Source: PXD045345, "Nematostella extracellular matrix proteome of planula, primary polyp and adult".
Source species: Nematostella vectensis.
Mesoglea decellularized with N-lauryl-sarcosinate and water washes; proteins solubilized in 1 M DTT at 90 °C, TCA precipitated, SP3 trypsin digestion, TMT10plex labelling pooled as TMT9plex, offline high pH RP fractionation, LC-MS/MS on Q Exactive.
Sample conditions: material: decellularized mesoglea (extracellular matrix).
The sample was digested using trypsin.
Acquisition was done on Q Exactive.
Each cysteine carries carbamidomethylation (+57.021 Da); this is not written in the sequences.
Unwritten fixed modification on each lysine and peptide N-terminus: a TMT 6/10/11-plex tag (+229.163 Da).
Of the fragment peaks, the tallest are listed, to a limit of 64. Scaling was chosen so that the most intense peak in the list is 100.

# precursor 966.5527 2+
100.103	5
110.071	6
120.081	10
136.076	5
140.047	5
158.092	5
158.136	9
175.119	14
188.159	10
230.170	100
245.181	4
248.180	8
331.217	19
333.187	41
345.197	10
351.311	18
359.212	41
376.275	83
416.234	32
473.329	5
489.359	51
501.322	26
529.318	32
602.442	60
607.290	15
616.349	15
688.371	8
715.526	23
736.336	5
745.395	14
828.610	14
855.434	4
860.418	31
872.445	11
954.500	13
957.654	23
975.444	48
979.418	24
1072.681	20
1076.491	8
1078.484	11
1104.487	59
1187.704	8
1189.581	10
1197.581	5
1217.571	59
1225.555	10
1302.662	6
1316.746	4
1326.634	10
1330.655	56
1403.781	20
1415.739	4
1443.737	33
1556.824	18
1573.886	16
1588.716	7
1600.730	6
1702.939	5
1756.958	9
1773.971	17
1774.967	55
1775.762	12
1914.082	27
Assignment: EGISEDDELILLK
ID confidence: 99%
Other possibilities: none in contention
Modified residues: only the fixed ones; Formula: C80[13C]8H148N16[15N]2O29; Theoretical neutral mass: 1931.0869 Da; Share of listed intensity explained: 70%; Backbone bonds with an ion: 12 of 12; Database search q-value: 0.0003; Source protein: Ubiquitin-associated domain-containing protein 1 (NEMVEDRAFT_v1g246357, A7SNE0); Protein's organism: Nematostella vectensis; Residues the ladder does not order: none
Ion assignments: 376.275 y1+, 489.359 y2+, 602.442 y3+, 715.526 y4+, 828.610 y5+, 957.654 y6+, 1072.681 y7+, 1187.704 y8+, 1316.746 y9+, 1403.781 y10+, 1573.886 y12+, 359.212 b1+, 416.234 b2+, 529.318 b3+, 616.349 b4+, 745.395 b5+, 860.418 b6+, 975.444 b7+, 1104.487 b8+, 1217.571 b9+, 1330.655 b10+, 1443.737 b11+, 1556.824 b12+, 331.217 a1+, 501.322 a3+, 1076.491 a8+, 1189.581 a9+, 1302.662 a10+, 1415.739 a11+, 230.170 intact tag